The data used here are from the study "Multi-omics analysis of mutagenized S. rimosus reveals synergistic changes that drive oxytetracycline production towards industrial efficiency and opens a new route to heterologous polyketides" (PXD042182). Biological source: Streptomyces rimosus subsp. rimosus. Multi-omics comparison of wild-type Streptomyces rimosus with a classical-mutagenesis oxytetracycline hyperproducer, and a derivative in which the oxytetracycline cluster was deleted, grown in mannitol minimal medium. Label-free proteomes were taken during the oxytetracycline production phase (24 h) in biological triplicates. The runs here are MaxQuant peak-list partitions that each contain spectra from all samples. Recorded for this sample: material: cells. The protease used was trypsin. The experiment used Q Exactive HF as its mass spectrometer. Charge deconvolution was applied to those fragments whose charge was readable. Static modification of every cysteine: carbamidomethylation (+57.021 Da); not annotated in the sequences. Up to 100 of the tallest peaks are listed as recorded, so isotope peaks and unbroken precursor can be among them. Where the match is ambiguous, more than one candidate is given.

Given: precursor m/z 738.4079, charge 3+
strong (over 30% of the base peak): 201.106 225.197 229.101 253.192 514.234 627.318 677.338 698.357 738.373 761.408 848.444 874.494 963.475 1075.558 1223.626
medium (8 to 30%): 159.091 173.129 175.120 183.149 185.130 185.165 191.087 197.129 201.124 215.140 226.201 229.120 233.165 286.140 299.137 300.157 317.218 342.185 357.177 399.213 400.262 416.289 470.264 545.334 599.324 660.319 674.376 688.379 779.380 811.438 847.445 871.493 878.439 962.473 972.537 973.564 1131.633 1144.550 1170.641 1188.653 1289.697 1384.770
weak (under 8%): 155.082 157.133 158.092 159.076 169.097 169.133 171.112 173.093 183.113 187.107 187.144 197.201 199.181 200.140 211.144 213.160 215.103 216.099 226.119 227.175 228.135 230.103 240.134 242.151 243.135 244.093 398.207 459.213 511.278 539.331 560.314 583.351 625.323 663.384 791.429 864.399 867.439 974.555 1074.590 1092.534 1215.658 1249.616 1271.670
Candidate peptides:
1. [Delta:H(2)C(2)]-AMLGDIAILTGGTVISEEVGLK, probability 0.90
Modifications: an acetaldehyde adduct on the N-terminus
Monoisotopic mass: 2212.2025 Da
Backbone bonds with an ion: 17 of 21
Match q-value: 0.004
Protein: Chaperonin GroEL (groL1, A0ABY3Z162)
Taxon: Streptomyces rimosus
Residues whose order the peaks leave open: A1-M2, G12-T13, G20-K22
Ion assignments: a2 = 201.106 | TGG internal = 216.099 | b2 = 229.101 | b2 M+1 = 230.103 | LGD internal = 286.140 | DIA internal = 300.157 | y3 = 317.218 | b3 = 342.185 | GDIA internal = 357.177 | b4 = 399.213 | y4 = 416.289 | ISEE internal = 459.213 | b5 = 514.234 | y5 = 545.334 | a6 = 599.324 | b6 = 627.318 | y6 = 674.376 | b7 = 698.357 | y7 = 761.408 | b8 = 811.438 | y8 = 874.494 | y9 = 973.564 | y11 = 1131.633 | y12-H2O = 1170.641 | y12 = 1188.653 | y13-H2O = 1271.670 | y13 = 1289.697 | y14-H2O = 1384.770